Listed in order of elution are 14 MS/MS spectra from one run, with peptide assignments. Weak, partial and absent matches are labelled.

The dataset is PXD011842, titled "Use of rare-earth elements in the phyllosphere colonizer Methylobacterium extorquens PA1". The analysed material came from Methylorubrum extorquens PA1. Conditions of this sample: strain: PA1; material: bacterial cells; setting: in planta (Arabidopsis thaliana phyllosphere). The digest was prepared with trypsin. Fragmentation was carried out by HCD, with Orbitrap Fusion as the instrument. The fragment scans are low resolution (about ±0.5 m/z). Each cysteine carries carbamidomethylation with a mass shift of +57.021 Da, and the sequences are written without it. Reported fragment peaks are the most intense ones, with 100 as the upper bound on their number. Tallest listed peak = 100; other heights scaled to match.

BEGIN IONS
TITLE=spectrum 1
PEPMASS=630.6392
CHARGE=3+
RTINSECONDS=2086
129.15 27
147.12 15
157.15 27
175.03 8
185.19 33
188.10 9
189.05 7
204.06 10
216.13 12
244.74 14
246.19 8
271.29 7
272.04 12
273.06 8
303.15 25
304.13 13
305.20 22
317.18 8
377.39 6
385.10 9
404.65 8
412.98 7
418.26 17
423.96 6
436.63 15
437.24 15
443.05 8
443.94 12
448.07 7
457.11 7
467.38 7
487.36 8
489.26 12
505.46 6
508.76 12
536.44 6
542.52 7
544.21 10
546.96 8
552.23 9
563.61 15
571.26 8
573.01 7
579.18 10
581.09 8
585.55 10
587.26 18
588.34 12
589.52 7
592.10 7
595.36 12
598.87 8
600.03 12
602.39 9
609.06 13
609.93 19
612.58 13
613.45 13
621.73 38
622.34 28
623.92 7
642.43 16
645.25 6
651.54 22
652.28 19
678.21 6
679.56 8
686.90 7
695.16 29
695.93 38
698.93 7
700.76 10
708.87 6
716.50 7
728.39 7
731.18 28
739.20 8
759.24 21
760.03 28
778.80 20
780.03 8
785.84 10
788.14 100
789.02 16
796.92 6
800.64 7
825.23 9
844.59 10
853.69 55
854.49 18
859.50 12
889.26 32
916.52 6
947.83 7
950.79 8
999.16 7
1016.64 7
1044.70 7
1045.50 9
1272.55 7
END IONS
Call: IAMGGASGGGDEAREIN(+0.98)GVK, probability 0.98
Elemental formula: C76H128N24O30S; Bond coverage: 11 of 19; Organism: Methylorubrum extorquens
Labelled peaks:
y(1) 147.12
y(2) 246.19
y(3) 303.15
y(4) 418.26
y(9) 1016.64
y(9)²⁺ 508.76
y(13)²⁺ 652.28
y(15)²⁺ 731.18
y(17)²⁺ 788.14
y(18)²⁺ 853.69
y(19)²⁺ 889.26
b(2) 185.19
b(8) 645.25
y(1)-H2O 129.15
y(6)-H2O 642.43
a(2) 157.15
b(10) or y(16)²⁺ 759.24

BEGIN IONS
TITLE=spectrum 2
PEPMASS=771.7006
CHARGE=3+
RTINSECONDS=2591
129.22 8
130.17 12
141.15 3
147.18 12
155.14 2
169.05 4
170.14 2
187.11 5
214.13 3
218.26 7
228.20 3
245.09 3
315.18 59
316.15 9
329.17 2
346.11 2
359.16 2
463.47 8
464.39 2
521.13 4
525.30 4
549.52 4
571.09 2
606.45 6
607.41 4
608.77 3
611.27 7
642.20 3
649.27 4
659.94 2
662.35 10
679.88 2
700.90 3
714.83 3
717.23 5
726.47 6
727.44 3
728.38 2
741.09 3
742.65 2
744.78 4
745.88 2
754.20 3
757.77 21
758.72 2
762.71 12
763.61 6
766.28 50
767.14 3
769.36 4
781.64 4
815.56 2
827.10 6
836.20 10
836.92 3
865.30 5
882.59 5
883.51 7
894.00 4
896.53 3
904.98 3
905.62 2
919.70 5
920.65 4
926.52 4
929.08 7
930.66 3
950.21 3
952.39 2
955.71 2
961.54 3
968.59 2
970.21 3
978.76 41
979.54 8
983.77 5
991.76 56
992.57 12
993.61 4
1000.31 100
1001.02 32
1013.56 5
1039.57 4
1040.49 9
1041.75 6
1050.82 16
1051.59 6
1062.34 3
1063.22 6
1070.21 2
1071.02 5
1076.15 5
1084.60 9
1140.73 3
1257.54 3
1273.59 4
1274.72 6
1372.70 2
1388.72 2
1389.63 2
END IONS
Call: (+43.01)-GIDENGRPIYDDANRPGDPAK, probability 0.85; something else, probability 0.15
Elemental formula: C96H149N31O36; Bond coverage: 8 of 20
Labelled peaks:
y(1) 147.18
y(2) 218.26
y(3) 315.18
y(10) 1040.49
y(12)²⁺ 659.94
y(18)³⁺ 662.35
y(19)²⁺ 1050.82
b(2) 214.13
b(3) 329.17
b(11) 1273.59
b(12) 1388.72
b(18)²⁺ 1000.31
y(1)-NH3 130.17
b(6)-H2O 611.27
b(12) 13C 1389.63

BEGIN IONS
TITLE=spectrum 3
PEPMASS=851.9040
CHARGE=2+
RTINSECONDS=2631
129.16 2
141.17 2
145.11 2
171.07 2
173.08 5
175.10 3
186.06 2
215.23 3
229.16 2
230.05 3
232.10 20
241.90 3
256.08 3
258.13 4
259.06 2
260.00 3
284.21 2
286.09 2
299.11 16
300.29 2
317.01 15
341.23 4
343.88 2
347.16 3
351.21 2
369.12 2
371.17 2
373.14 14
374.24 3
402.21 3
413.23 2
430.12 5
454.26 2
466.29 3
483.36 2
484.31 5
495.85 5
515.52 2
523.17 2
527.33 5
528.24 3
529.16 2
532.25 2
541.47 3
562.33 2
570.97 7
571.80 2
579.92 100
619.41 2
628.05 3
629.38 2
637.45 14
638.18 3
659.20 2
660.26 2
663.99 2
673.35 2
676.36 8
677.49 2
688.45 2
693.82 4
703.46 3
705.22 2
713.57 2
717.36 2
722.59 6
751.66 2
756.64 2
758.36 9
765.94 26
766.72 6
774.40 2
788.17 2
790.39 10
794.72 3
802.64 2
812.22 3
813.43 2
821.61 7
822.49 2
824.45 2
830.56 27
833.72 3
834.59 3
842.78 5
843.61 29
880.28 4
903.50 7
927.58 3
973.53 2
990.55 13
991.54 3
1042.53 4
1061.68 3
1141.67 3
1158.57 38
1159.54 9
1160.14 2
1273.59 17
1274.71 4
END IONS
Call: (+43.01)-ESGIDPASLNGSGKDGR, probability 0.85; something else, probability 0.15
Elemental formula: C67H111N23O29; Bond coverage: 14 of 16
Labelled peaks:
y(1) 175.10
y(3) 347.16
y(5) 532.25
y(6) 619.41
y(7) 676.36
y(8) 790.39
y(9) 903.50
y(10) 990.55
y(10)²⁺ 495.85
y(11) 1061.68
y(12) 1158.57
y(12)²⁺ 579.92
y(13) 1273.59
y(13)²⁺ 637.45
y(14)²⁺ 693.82
y(16)²⁺ 765.94
b(1) 173.08
b(2) 260.00
b(3) 317.01
b(4) 430.12
y(10)-NH3 973.53
b(3)-H2O 299.11
b(5)-H2O 527.33
a(1) 145.11
a(4) 402.21
y(2) or a(2) 232.10
y(7) 13C 677.49
y(10) 13C 991.54
y(12) 13C 1159.54
y(13) 13C 1274.71

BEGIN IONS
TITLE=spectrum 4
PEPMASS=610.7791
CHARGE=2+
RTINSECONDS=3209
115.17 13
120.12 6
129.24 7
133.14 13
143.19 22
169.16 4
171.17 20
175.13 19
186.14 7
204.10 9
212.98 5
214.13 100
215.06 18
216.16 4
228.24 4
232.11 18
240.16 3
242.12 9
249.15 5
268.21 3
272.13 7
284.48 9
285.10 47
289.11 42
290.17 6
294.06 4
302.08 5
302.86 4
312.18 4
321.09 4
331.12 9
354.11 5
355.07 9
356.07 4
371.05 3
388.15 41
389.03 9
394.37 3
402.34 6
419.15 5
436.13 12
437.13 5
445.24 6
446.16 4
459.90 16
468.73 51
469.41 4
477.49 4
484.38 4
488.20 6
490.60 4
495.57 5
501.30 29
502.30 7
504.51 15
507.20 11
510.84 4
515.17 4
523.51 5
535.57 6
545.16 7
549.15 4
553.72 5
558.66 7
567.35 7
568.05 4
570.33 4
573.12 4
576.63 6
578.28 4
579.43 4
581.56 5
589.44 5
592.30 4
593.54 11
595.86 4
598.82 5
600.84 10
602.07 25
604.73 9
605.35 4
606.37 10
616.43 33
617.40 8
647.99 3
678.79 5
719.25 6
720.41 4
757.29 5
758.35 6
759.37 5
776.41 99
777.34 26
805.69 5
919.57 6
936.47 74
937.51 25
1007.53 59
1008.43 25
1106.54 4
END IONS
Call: (+43.01)-AVACCDLVNR, probability 0.90
Elemental formula: C47H81N17O17S2; Bond coverage: 9 of 9
Labelled peaks:
y(1) 175.13
y(2) 289.11
y(3) 388.15
y(4) 501.30
y(5) 616.43
y(6) 776.41
y(7) 936.47
y(7)²⁺ 468.73
y(8) 1007.53
y(8)²⁺ 504.51
y(9) 1106.54
b(1) 115.17
b(2) 214.13
b(3) 285.10
b(4) 445.24
b(5) 605.35
y(2)-NH3 272.13
y(4)-NH3 484.38
y(6)-H2O 758.35
y(7)-H2O²⁺ 459.90
a(2) 186.14
parent-H2O²⁺ 602.07
y(3) 13C 389.03
y(4) 13C 502.30
y(5) 13C 617.40
y(6) 13C 777.34
y(7) 13C 937.51
y(8) 13C 1008.43

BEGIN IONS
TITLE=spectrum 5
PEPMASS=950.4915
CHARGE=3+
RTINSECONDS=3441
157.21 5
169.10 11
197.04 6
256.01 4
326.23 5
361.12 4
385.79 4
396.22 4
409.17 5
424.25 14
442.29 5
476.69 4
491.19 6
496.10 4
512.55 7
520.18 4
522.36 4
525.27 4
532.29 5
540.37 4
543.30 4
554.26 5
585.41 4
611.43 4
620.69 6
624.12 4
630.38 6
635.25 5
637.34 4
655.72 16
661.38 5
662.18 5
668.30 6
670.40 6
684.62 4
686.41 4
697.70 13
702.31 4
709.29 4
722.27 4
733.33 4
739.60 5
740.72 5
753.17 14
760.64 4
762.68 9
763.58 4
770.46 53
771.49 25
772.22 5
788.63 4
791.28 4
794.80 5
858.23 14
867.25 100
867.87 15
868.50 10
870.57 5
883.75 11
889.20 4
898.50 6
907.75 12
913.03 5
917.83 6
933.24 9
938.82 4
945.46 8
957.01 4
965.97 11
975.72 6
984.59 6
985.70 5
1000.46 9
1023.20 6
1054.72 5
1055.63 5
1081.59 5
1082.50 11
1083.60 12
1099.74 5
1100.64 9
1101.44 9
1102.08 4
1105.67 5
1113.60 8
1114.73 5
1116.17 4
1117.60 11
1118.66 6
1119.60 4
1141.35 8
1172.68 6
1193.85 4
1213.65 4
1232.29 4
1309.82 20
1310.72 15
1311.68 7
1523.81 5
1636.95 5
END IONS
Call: QGPNHQGPVTTPPTGAPVETLPENIAAR, probability 0.90
Elemental formula: C123H197N37O41; Bond coverage: 6 of 27
Labelled peaks:
y(7) 770.46
y(8) 883.75
y(9) 984.59
y(10) 1113.60
y(12) 1309.82
y(12)²⁺ 655.72
y(17)²⁺ 867.25
b(11) 1117.60
y(1)-H2O 157.21
y(17)-H2O²⁺ 858.23
b(2)-NH3 169.10
b(9)-NH3 898.50
b(11)-NH3 1100.64
y(7) 13C 771.49
y(9) 13C 985.70
y(10) 13C 1114.73
b(11) 13C 1118.66
y(12) 13C 1310.72

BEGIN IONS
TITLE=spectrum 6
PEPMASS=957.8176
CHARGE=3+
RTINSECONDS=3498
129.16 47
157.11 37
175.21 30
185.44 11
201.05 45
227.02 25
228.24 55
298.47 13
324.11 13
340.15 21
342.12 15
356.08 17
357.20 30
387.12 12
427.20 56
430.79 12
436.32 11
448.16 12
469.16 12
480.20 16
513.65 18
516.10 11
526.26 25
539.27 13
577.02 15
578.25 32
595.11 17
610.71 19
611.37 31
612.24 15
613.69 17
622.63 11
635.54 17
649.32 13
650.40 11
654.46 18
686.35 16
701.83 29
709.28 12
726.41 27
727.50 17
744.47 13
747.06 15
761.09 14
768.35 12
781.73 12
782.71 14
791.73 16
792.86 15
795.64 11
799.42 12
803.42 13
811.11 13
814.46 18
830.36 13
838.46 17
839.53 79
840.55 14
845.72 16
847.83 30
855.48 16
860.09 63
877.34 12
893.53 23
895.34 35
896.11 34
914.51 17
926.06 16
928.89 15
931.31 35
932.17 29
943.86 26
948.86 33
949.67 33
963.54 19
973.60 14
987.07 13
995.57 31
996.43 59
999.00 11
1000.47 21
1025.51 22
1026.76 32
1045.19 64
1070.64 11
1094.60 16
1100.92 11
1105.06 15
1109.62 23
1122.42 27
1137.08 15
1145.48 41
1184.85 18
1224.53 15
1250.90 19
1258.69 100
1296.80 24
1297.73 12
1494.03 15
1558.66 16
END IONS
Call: (+43.01)-IAEPEAEVEAAPEPVAAEPEPAAEKKR, probability 0.85; something else, probability 0.15
Elemental formula: C124H199N33O45; Bond coverage: 15 of 26; Organism: Methylorubrum extorquens
Labelled peaks:
y(1) 175.21
y(7) 799.42
y(9) 1025.51
y(12) 1296.80
y(14)²⁺ 747.06
y(16)²⁺ 860.09
y(17)²⁺ 895.34
y(18)²⁺ 931.31
y(19)²⁺ 995.57
y(20)²⁺ 1045.19
y(21)²⁺ 1109.62
y(22)²⁺ 1145.48
y(24)³⁺ 839.53
b(1) 157.11
b(2) 228.24
b(3) 357.20
b(6) 654.46
b(4)-H2O 436.32
b(19)-H2O²⁺ 963.54
a(1) 129.16
y(12) 13C 1297.73

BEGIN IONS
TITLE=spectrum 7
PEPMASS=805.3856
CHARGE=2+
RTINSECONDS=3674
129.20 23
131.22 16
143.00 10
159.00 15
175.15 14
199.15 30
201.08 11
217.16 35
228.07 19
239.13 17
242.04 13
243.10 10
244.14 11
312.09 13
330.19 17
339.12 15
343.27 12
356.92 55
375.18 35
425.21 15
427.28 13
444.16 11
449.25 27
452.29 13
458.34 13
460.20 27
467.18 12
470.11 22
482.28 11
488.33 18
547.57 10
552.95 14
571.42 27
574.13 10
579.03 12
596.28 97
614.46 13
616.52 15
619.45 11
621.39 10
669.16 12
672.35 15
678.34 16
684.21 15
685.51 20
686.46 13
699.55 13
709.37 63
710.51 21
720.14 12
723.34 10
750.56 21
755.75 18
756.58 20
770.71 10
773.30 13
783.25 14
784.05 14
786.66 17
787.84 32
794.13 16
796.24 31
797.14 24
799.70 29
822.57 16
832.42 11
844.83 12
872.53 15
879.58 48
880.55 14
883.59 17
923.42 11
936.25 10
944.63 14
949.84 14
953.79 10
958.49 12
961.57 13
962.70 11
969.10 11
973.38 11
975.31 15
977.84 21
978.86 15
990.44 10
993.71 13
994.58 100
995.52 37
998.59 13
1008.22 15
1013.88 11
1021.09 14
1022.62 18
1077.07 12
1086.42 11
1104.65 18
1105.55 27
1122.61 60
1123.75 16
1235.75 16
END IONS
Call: SASELQN(+0.98)GIIFCNR, probability 0.98
Elemental formula: C67H108N20O24S; Bond coverage: 10 of 13
Labelled peaks:
y(1) 175.15
y(3) 449.25
y(4) 596.28
y(5) 709.37
y(6) 822.57
y(7) 879.58
y(8) 994.58
y(9) 1122.61
y(10) 1235.75
b(2) 159.00
b(4) 375.18
b(5) 488.33
y(9)-NH3 1105.55
b(3)-H2O 228.07
a(2) 131.22
parent-H2O²⁺ 796.24
y(5) 13C 710.51
y(7) 13C 880.55
y(8) 13C 995.52
y(9) 13C 1123.75

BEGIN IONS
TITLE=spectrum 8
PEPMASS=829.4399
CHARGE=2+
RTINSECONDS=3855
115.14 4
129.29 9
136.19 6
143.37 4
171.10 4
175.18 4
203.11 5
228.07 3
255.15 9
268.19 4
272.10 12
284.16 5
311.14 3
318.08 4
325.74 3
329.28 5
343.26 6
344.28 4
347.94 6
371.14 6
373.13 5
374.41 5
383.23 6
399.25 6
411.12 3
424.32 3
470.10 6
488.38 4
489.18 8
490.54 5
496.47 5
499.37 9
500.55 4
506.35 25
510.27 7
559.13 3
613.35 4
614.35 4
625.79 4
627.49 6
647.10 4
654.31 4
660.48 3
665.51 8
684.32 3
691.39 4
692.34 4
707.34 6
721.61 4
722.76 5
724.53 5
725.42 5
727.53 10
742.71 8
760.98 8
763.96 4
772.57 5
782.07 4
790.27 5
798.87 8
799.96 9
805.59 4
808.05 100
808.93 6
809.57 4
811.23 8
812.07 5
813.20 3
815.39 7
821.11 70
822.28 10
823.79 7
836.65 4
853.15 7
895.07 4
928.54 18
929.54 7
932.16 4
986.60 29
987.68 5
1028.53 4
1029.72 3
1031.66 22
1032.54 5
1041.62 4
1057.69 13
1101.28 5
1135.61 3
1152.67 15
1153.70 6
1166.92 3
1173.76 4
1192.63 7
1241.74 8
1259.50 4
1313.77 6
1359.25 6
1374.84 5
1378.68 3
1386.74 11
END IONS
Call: (+43.01)-ALTAARPELGEYAPR, probability 0.85; something else, probability 0.15
Elemental formula: C72H116N22O23; Bond coverage: 9 of 14; Organism: Methylorubrum extorquens
Labelled peaks:
y(1) 175.18
y(2) 272.10
y(3) 343.26
y(4) 506.35
y(6) 692.34
y(9) 1031.66
b(1) 115.14
b(3) 329.28
b(6) 627.49
b(7) 724.53
b(11) 1152.67
b(13) 1386.74
b(14)²⁺ 742.71
y(2)-NH3 255.15
y(4)-H2O 488.38
y(11)-NH3 1241.74
b(3)-H2O 311.14
b(11)-NH3 1135.61
Y immonium 136.19
y(9) 13C 1032.54
b(11) 13C 1153.70

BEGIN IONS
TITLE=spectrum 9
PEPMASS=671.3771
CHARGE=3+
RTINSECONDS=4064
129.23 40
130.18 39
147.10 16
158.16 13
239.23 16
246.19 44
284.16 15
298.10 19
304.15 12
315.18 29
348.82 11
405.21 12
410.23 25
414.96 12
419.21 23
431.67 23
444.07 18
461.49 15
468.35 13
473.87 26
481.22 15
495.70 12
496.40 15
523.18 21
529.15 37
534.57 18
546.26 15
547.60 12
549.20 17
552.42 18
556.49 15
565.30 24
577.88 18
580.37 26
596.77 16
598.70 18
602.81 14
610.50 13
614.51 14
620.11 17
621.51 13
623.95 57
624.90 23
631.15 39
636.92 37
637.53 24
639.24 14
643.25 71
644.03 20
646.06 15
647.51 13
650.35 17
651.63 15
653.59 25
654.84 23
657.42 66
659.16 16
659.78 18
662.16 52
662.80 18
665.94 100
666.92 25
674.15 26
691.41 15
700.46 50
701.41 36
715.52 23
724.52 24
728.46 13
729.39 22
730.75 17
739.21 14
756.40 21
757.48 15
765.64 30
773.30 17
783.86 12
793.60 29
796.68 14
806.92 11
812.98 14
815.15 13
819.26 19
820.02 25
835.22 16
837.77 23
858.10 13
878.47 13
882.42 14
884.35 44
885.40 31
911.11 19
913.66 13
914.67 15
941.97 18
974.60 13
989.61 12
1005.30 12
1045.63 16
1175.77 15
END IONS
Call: (+43.01)-TLGLHTVPVTLHPEVEVK, probability 0.85; something else, probability 0.15
Elemental formula: C91H150N24O27; Bond coverage: 10 of 17; Organism: Methylorubrum extorquens
Labelled peaks:
y(1) 147.10
y(2) 246.19
y(6) 700.46
y(12)²⁺ 674.15
y(13)²⁺ 724.52
y(14)³⁺ 529.15
b(3) 315.18
b(5) 565.30
b(7) 765.64
b(9)²⁺ 481.22
b(11) 1175.77
b(16)²⁺ 884.35
y(1)-H2O 129.23

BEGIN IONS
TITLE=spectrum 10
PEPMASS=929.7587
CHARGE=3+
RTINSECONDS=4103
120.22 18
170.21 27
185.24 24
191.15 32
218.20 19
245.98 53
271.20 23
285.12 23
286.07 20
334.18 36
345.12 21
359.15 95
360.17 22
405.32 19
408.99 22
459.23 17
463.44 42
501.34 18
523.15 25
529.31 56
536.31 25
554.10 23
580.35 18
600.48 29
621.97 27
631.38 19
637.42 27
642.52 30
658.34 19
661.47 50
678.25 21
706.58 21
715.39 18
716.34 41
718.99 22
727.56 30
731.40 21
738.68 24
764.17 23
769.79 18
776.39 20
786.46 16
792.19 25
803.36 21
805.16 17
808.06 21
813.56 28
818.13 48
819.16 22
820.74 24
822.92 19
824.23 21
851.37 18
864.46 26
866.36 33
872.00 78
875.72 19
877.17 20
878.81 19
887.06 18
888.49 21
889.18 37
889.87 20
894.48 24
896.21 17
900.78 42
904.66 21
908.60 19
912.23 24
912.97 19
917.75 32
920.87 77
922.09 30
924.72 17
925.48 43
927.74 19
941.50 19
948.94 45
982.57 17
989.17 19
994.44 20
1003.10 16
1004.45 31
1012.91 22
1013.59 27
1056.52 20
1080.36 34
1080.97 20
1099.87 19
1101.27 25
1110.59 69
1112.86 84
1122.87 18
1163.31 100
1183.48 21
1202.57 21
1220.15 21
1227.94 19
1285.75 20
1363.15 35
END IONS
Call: AFDAYTDRN(+0.98)GQDFGTDSPLDAGIPSR, probability 0.85; something else, probability 0.15
Elemental formula: C119H175N33O45; Bond coverage: 11 of 25; Organism: Methylorubrum extorquens
Labelled peaks:
y(3) 359.15
y(5) 529.31
y(6) 600.48
y(7) 715.39
y(9) 925.48
y(9)²⁺ 463.44
y(18)²⁺ 924.72
y(21)²⁺ 1110.59
b(3) 334.18
b(4) 405.32
b(12)²⁺ 678.25
b(16)²⁺ 888.49
a(2) 191.15
F immonium 120.22
y(3) 13C 360.17

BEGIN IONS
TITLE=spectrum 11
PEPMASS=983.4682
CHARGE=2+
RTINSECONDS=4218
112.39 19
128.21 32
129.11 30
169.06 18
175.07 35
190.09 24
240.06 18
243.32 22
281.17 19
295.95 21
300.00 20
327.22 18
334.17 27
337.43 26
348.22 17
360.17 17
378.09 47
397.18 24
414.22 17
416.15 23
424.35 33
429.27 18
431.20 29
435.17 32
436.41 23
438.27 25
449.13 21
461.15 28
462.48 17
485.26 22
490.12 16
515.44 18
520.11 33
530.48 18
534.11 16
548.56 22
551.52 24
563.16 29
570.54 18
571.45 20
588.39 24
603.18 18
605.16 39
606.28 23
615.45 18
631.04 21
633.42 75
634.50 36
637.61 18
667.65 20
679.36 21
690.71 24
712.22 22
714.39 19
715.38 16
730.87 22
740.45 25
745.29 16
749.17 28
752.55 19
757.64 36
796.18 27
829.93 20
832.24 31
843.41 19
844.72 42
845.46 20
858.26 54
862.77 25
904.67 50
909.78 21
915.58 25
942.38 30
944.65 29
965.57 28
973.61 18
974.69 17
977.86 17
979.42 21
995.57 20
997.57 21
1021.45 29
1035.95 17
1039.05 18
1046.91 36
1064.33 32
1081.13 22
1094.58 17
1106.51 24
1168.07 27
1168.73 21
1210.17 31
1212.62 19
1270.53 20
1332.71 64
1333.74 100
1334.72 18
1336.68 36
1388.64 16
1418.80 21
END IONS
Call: ADM(+15.99)DALPITEETNLPYR via the M+1 peak, probability 0.99
Elemental formula: C84H133N21O31S; Bond coverage: 8 of 16
Labelled peaks:
y(1) 175.07
y(3) 435.17
y(8) 1021.45
y(11) 1332.71
b(3) 334.17
b(4) 449.13
b(5) 520.11
b(8) 843.41
b(2)-H2O 169.06
b(7)-H2O 712.22

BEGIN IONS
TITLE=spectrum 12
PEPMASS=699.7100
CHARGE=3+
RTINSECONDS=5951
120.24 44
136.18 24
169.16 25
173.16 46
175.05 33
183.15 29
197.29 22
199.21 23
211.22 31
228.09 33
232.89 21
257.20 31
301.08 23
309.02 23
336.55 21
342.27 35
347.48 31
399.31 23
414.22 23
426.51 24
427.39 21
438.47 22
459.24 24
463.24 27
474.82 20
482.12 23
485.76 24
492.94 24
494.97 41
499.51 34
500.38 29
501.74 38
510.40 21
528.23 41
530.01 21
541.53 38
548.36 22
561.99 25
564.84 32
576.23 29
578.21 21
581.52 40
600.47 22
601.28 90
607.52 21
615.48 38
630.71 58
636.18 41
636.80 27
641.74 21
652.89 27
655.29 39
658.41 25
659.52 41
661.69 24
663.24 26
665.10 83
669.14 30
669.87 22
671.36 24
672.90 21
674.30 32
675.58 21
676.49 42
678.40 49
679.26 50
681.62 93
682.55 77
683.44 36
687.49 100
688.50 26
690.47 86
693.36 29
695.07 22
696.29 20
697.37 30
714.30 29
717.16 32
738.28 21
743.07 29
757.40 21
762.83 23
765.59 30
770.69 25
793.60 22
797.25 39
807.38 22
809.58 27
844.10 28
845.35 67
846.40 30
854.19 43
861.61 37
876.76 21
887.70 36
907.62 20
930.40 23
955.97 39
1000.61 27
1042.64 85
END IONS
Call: (+43.01)-LAYPIRDGIPIMLPEEAR, probability 0.80; something else, probability 0.20
Labelled peaks:
y(1) 175.05
y(6) 714.30
y(7) 845.35
y(9)²⁺ 528.23
y(15)²⁺ 854.19
b(2) 228.09
b(6) 757.40
b(9) 1042.64
y(5) or b(5) 601.28
Y immonium 136.18
y(7) 13C 846.40

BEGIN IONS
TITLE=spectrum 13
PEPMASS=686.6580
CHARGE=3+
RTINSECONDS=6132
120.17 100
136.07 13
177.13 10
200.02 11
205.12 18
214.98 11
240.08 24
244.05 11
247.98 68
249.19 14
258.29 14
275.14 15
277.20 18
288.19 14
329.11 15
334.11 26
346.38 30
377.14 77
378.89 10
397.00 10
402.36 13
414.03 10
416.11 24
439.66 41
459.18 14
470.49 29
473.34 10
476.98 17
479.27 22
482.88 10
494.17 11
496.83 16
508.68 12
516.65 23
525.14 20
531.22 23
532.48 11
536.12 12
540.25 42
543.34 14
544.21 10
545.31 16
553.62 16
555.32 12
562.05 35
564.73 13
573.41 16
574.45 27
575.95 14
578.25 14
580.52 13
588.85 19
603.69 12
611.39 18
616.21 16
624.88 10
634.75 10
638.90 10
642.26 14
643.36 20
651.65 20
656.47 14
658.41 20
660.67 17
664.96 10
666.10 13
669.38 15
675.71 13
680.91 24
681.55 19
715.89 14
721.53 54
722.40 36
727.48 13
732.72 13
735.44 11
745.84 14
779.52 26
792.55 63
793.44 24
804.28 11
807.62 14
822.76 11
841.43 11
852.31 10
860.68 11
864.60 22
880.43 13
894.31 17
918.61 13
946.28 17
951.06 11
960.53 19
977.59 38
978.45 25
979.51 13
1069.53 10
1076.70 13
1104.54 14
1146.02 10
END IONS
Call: (+43.01)-GFEYAEQNVNAAFDLAQK, probability 0.90
Elemental formula: C91H132N24O31; Bond coverage: 9 of 17
Labelled peaks:
y(3) 346.38
y(5) 574.45
y(6) 721.53
y(7) 792.55
y(9) 977.59
y(10) 1076.70
y(15)²⁺ 841.43
b(3) 377.14
b(4) 540.25
b(5) 611.39
b(12)²⁺ 669.38
y(2)-NH3 258.29
F immonium 120.17
Y immonium 136.07
y(7) 13C 793.44
y(9) 13C 978.45

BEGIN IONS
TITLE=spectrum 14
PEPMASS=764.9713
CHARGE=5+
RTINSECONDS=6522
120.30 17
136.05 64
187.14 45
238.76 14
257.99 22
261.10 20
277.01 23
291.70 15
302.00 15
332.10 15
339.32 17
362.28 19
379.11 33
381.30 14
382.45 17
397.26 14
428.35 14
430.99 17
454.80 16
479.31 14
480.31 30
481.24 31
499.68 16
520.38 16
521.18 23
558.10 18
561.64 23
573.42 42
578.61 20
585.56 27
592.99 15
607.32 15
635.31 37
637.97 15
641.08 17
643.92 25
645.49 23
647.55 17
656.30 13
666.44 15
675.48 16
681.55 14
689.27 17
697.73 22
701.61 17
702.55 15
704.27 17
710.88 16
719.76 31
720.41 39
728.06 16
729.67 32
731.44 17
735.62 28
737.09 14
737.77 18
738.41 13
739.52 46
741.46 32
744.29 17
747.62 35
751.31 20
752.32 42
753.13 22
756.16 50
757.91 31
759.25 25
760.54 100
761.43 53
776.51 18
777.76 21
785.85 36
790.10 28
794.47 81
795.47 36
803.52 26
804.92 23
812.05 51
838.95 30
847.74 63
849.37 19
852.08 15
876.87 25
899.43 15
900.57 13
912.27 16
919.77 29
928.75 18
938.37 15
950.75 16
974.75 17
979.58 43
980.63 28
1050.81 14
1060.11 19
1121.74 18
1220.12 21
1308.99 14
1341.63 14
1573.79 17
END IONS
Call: NTYANHAFENFEIAAYESLLTIGEAAGQGGSLTGFR via the M+1 peak, probability 0.85; something else, probability 0.15
Elemental formula: C170H251N45O56; Bond coverage: 7 of 35
Labelled peaks:
y(4) 480.31
y(8) 794.47
y(10) 979.58
y(12) 1121.74
b(12)²⁺ 719.76
b(14)²⁺ 812.05
b(15)²⁺ 847.74
b(3) or y(3) 379.11
y(15)²⁺ or b(12)-H2O²⁺ 710.88
b(13)²⁺ or y(8)-H2O 776.51
Y immonium 136.05
y(8) 13C 795.47
y(10) 13C 980.63